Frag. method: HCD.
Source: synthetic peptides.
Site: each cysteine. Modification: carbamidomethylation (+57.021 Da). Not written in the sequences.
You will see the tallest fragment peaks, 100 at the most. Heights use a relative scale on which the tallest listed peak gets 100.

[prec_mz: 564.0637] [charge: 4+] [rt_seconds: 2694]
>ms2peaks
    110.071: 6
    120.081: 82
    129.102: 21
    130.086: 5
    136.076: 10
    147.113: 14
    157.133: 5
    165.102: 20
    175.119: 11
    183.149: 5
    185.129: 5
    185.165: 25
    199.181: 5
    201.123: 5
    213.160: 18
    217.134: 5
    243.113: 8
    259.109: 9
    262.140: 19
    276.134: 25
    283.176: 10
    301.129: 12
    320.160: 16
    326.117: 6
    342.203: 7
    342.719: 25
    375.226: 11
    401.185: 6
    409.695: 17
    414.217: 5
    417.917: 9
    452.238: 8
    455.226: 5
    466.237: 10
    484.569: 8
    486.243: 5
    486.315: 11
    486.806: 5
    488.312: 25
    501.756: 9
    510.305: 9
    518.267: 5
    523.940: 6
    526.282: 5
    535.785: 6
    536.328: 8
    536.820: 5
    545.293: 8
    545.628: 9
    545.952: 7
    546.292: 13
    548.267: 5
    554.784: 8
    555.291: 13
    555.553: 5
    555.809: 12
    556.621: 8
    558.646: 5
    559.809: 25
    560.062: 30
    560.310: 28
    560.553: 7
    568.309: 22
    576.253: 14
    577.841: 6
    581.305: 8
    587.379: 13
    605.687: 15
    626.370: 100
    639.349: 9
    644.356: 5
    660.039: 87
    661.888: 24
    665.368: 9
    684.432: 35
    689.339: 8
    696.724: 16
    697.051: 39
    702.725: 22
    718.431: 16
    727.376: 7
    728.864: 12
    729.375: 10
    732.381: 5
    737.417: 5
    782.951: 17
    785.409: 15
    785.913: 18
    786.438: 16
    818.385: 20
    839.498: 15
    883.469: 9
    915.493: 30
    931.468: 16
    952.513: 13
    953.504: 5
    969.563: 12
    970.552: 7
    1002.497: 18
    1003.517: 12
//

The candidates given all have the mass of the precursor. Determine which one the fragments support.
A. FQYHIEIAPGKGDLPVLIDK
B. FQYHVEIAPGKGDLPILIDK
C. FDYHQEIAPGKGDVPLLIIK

A, peptide FQYHIEIAPGKGDLPVLIDK.

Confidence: almost certain, 99%
Fragment ions: imm(H) at 110.071; imm(F) at 120.081; y1-H2O at 129.102; y1-NH3 at 130.086; imm(Y) at 136.076; y1 at 147.113; internal-IA-CO at 157.133; internal-IA at 185.129; internal-VL-CO at 185.165; internal-VL at 213.160; b2-NH3 at 259.109; y2 at 262.140; b2 at 276.134; internal-PGK at 283.176; internal-YH at 301.129; internal-LID at 342.203; y6²⁺ at 342.719; y3 at 375.226; b6-NH3²⁺ at 401.185; b6²⁺ at 409.695; internal-YHI at 414.217; y12³⁺ at 417.917; internal-PGKGD at 455.226; b7²⁺ at 466.237; b13³⁺ at 486.243; y4 at 488.312; b8²⁺ at 501.756; b14³⁺ at 523.940; p-NH3⁴⁺ at 559.809; p-NH3⁴⁺ M+1 at 560.062; p-NH3⁴⁺ M+2 at 560.310; internal-PGKGDL at 568.309; b4 at 576.253; y11²⁺ at 577.841; y5 at 587.379; y17³⁺ at 605.687; y12²⁺ at 626.370; y18³⁺ at 660.039; y13²⁺ at 661.888; y6 at 684.432; b5 at 689.339; y19³⁺ at 702.725; y14²⁺ at 718.431; b13²⁺ at 728.864; y15²⁺ at 782.951; b14²⁺ at 785.409; b14²⁺ M+1 at 785.913; b6 at 818.385; y16²⁺ at 839.498; b16²⁺ at 883.469; b7 at 931.468; y9 at 969.563; b8 at 1002.497